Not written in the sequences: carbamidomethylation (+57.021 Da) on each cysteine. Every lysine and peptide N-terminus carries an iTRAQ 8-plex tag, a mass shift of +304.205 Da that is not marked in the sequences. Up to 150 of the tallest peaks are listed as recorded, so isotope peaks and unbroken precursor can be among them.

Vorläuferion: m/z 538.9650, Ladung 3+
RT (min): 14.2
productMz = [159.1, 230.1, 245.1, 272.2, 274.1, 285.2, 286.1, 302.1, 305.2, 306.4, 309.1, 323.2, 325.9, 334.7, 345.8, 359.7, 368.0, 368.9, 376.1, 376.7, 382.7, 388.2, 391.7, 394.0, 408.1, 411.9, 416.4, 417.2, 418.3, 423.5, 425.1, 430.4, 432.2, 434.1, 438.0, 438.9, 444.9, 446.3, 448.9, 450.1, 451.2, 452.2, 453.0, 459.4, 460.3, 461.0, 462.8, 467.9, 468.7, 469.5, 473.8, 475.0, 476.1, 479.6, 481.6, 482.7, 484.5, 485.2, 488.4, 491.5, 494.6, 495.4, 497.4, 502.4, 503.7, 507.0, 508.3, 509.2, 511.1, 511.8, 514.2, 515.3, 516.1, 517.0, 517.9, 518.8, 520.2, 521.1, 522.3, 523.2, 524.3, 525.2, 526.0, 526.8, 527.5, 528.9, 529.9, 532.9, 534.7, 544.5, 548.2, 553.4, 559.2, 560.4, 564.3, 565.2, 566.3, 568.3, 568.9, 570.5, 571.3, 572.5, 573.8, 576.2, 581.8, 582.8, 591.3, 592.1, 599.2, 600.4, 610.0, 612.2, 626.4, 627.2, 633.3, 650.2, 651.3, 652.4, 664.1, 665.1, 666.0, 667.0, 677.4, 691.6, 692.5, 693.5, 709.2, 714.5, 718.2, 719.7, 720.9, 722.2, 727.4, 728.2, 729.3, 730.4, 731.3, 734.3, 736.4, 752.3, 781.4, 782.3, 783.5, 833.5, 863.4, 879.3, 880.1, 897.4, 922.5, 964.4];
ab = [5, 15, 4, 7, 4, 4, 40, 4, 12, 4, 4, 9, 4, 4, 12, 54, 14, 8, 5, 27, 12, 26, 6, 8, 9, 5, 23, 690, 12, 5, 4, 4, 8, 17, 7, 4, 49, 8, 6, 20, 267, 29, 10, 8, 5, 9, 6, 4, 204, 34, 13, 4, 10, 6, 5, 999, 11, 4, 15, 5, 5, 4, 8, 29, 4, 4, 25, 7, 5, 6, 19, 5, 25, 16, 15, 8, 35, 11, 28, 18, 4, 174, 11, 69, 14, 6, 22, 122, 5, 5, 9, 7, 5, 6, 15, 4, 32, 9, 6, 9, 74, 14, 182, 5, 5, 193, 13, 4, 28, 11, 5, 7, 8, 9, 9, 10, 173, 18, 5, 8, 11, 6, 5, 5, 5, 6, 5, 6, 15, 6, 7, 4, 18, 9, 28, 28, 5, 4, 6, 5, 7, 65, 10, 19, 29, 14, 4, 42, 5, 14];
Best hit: EHFDMLSK, probability 99%
Calculated mass: 1613.8697 Da; Error: +2.2 ppm; Matched intensity: 63%; Cleavages seen: 5 of 7; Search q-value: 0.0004; Organism: Saccharomyces cerevisiae
Matched peaks: {"286.1": "b_2^2", "359.7": "b_3^2", "417.2": "b_4^2", "451.2": "y_1", "452.2": "y_1 iso1", "482.7": "b_5^2", "520.2": "y_2-H2O", "521.1": "y_2-H2O iso1", "532.9": "precursor-H2O^3", "571.3": "b_2", "573.8": "b_7-H2O^2", "582.8": "b_7^2", "651.3": "y_3", "652.4": "y_3 iso1", "782.3": "y_4", "783.5": "y_4 iso1", "897.4": "y_5"}

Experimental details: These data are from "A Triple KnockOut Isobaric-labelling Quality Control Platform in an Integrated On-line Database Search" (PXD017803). Source organism: Saccharomyces cerevisiae. The study presents a quality control platform for isobaric-tag (TMTpro) quantification built on a Triple Knock-Out yeast digest standard, in which knockout channels reveal ratio compression from ion interference. Labelled standard digests are acquired with different acquisition methods to compare interference and instrument performance. Peptides were generated by digestion with trypsin. Ions fragmented via CID. The fragment scans are low resolution (about ±0.5 m/z).